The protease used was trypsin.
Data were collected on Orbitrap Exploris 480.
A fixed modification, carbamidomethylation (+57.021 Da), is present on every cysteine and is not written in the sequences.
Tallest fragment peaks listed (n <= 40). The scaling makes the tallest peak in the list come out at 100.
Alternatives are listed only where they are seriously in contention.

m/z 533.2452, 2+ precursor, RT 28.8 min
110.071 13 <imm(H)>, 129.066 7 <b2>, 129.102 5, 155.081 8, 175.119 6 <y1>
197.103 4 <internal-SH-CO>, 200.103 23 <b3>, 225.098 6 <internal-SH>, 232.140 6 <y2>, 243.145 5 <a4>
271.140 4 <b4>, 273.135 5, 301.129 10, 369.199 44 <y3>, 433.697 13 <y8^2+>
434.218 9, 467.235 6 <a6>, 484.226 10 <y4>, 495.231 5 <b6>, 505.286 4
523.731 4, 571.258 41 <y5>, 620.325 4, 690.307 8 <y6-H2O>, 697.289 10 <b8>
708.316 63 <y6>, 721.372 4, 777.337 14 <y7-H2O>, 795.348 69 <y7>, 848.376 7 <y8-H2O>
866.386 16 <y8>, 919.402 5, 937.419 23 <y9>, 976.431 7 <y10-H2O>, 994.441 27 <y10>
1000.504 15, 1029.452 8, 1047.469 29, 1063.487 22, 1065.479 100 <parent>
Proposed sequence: AGAASHSDHGR (near certain, 99%)
PTMs: none | Formula: C41H64N18O16 | Theoretical neutral mass: 1064.4748 Da | Precursor mass error: +1.0 ppm | Matched intensity: 80% | Bonds covered: 10 of 10 | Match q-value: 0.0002 | Observed mass: 1064.476 Da | Termini: one end was not made by the enzyme | Stretches of unproven order: none